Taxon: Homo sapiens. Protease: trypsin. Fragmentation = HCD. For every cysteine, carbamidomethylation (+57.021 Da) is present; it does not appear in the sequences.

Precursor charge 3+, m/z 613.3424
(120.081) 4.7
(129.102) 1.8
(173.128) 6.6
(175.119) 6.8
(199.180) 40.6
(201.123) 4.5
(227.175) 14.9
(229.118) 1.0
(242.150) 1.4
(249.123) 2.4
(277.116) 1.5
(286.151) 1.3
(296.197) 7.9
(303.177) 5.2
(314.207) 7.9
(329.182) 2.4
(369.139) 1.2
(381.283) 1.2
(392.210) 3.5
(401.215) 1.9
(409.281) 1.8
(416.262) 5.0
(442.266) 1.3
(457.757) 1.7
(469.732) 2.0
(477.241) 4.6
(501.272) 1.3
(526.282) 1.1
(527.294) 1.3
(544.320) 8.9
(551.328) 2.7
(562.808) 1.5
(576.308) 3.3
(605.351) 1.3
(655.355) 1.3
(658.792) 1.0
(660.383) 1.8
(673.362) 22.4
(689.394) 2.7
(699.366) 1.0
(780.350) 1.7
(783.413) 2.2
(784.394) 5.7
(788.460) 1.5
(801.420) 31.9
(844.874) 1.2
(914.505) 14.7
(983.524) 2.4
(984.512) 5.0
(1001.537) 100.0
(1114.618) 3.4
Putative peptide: [-17.0265]-QKNEKLISLQEQLQR [99%]
Mods: cyclisation to pyroglutamate on the N-terminus
Chemical formula: C79H136N24O26
Monoisotopic mass: 1837.0058 Da
Precursor error: -0.2 ppm
Intensity explained: 88%
Source protein: Transcription initiation factor TFIID subunit 7-like (TAF7L, Q5H9L4)
Position in protein: 444-458
Organism: Homo sapiens
Stretches of unproven order: Q1-L6
Peak assignments: [(175.119, "y1+"), (303.177, "y2+"), (416.262, "y3+"), (544.320, "y4+"), (673.362, "y5+"), (801.420, "y6+"), (401.215, "y6++"), (914.505, "y7+"), (457.757, "y7++"), (1001.537, "y8+"), (501.272, "y8++"), (1114.618, "y9+"), (286.151, "y2-NH3+"), (527.294, "y4-NH3+"), (655.355, "y5-H2O+"), (783.413, "y6-H2O+"), (784.394, "y6-NH3+"), (392.210, "y6-H2O++"), (983.524, "y8-H2O+"), (984.512, "y8-NH3+"), (605.351, "y10-H2O++"), (173.128, "int. IS-CO"), (199.180, "int. LI-CO"), (201.123, "int. IS"), (227.175, "int. LI"), (242.150, "int. LQ"), (296.197, "int. LIS-H2O"), (314.207, "int. LIS"), (329.182, "int. SLQ"), (442.266, "int. ISLQ")]